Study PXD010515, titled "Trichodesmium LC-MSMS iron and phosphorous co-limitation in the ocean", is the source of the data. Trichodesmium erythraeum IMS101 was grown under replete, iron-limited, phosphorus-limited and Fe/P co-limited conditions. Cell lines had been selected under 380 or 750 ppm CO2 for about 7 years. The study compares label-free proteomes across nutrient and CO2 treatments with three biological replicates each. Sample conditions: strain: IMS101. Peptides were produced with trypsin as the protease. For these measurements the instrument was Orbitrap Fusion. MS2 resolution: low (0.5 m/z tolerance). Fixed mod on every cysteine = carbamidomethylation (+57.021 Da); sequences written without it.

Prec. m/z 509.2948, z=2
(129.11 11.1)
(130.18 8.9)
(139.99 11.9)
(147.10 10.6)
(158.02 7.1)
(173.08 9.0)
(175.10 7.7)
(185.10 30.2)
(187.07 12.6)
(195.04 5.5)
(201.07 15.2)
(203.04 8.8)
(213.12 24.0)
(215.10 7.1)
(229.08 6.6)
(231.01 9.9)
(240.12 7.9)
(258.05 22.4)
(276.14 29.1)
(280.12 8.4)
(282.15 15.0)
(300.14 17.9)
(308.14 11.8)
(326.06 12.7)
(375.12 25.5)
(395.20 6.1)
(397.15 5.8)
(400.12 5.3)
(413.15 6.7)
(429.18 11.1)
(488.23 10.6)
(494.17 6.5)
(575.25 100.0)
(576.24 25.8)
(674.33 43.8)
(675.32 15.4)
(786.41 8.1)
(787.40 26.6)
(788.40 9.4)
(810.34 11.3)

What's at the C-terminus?
K, that is, lysine.

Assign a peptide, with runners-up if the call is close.
ETLVSLVEK
Confidence: firm

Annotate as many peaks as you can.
[(129.11, "y1-H2O"), (147.10, "y1"), (203.04, "a2"), (231.01, "b2"), (258.05, "y2-H2O"), (276.14, "y2"), (326.06, "b3-H2O"), (375.12, "y3"), (488.23, "y4"), (575.25, "y5"), (576.24, "y5 13C"), (674.33, "y6"), (675.32, "y6 13C"), (787.40, "y7"), (788.40, "y7 13C")]

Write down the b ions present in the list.
b2.

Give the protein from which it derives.
Short-chain dehydrogenase/reductase SDR (Tery_1795, Q114M0), residues 247 to 255.